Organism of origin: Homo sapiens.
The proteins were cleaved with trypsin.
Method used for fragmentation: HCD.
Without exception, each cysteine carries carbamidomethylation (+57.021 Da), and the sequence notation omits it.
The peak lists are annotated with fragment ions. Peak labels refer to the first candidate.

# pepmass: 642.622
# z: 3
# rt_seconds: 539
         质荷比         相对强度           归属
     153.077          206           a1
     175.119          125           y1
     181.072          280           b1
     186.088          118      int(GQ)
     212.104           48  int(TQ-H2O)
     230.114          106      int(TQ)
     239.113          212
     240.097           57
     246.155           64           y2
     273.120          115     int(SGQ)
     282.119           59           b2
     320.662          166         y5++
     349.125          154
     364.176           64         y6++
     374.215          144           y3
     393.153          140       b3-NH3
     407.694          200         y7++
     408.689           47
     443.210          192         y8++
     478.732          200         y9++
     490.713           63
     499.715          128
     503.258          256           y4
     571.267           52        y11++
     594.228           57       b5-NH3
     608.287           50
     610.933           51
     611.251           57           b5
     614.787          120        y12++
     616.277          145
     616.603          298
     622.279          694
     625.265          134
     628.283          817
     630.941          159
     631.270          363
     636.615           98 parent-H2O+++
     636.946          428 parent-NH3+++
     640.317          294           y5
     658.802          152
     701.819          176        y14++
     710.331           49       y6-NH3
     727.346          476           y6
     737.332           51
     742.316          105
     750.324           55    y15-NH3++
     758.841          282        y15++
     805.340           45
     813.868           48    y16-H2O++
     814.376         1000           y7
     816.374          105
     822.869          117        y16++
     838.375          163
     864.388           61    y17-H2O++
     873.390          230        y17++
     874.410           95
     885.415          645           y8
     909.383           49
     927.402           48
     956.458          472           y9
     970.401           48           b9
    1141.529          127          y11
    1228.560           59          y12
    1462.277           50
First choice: (carb)-HTQNSSSGQAASSHEQAR
P(correct): 0.99
Lower-ranked matches: n/a
Elemental formula: C73H116N30O32; Monoisotopic mass: 1924.8372 Da; Matched intensity: 64%; Source protein: Filaggrin (FLG, P20930)